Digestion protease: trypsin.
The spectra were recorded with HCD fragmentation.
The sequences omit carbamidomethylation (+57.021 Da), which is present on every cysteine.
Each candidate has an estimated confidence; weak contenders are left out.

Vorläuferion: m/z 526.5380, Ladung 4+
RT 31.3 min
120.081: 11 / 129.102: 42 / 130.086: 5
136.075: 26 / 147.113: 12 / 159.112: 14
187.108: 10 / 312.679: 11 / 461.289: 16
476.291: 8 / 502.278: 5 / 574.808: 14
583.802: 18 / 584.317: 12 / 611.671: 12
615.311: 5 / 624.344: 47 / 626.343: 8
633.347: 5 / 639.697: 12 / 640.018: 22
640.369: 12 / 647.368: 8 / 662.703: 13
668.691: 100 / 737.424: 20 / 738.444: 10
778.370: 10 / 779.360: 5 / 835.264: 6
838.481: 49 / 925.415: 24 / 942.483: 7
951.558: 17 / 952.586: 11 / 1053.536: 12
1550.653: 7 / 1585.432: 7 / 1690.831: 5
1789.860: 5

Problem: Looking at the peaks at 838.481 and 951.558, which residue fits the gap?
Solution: The observed gap, 113.077, agrees with the residue mass of leucine or isoleucine (L/I), 113.084.

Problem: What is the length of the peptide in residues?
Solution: Number of residues: 17.

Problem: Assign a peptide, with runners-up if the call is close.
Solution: VSQNREYFKITLYGRTK, 99%

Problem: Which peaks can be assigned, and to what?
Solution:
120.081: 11 immonium F / 129.102: 42 y(1)-H2O / 130.086: 5 y(1)-NH3
136.075: 26 immonium Y / 147.113: 12 y(1) / 159.112: 14 a(2)
187.108: 10 b(2) / 312.679: 11 y(5)^2 / 461.289: 16 y(4)
476.291: 8 y(8)^2 / 502.278: 5 unknown / 574.808: 14 unknown
583.802: 18 unknown / 584.317: 12 unknown / 611.671: 12 unknown
615.311: 5 unknown / 624.344: 47 y(5) / 626.343: 8 unknown
633.347: 5 b(10)^2 / 639.697: 12 unknown / 640.018: 22 unknown
640.369: 12 unknown / 647.368: 8 unknown / 662.703: 13 unknown
668.691: 100 y(16)^3 / 737.424: 20 y(6) / 738.444: 10 unknown
778.370: 10 unknown / 779.360: 5 unknown / 835.264: 6 unknown
838.481: 49 y(7) / 925.415: 24 unknown / 942.483: 7 unknown
951.558: 17 y(8) / 952.586: 11 unknown / 1053.536: 12 unknown
1550.653: 7 unknown / 1585.432: 7 unknown / 1690.831: 5 unknown
1789.860: 5 unknown

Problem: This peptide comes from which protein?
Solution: Neutrophil gelatinase-associated lipocalin (LCN2, P80188), residues 146 to 162.

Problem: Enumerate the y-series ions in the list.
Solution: y1, y4, y5, y6, y7, y8 and y16.

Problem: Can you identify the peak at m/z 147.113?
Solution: The ion at m/z 147.113 is y(1), corresponding to the last residue (K), charge 1+.

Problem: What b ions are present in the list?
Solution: b2 and b10.